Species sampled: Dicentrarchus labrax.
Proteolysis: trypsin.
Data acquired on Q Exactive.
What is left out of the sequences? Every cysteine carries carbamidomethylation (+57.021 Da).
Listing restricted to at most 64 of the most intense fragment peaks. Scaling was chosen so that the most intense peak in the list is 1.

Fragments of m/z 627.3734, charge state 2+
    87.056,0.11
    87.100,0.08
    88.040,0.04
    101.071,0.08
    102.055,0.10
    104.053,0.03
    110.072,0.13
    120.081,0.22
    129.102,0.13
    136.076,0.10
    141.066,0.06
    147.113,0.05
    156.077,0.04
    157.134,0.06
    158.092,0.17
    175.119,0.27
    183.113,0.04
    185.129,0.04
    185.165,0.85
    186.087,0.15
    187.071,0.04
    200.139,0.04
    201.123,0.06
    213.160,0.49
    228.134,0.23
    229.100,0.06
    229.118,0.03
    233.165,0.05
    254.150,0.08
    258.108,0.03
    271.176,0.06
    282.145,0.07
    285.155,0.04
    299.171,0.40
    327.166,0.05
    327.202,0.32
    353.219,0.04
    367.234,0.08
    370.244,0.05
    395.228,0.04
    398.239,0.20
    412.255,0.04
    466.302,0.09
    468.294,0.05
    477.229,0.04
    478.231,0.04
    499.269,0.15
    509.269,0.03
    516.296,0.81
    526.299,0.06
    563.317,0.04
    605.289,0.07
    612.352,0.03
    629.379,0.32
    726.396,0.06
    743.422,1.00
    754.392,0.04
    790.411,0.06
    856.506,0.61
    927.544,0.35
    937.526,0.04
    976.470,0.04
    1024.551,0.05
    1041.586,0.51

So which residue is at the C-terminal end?
The residue is arginine (R).

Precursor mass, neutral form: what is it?
First m/z − 1.00728, then × 2: 1252.732 Da.

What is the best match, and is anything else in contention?
VLNALNLPMIR 99%

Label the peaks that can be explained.
87.056 [imm(N)], 104.053 [imm(M)], 157.134 [internal AL-CO], 158.092 [y1-NH3], 175.119 [y1], 185.129 [internal AL], 185.165 [a2], 186.087 [internal NA], 200.139 [internal LN-CO], 213.160 [b2], 228.134 [internal LN], 229.100 [internal PM], 271.176 [y2-NH3], 299.171 [internal LNA], 327.202 [b3], 370.244 [a4], 398.239 [b4], 412.255 [internal LNAL], 499.269 [y4-NH3], 516.296 [y4], 612.352 [y5-NH3], 629.379 [y5], 726.396 [y6-NH3], 743.422 [y6], 856.506 [y7], 927.544 [y8], 1024.551 [y9-NH3], 1041.586 [y9]

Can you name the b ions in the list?
b2, b3 and b4.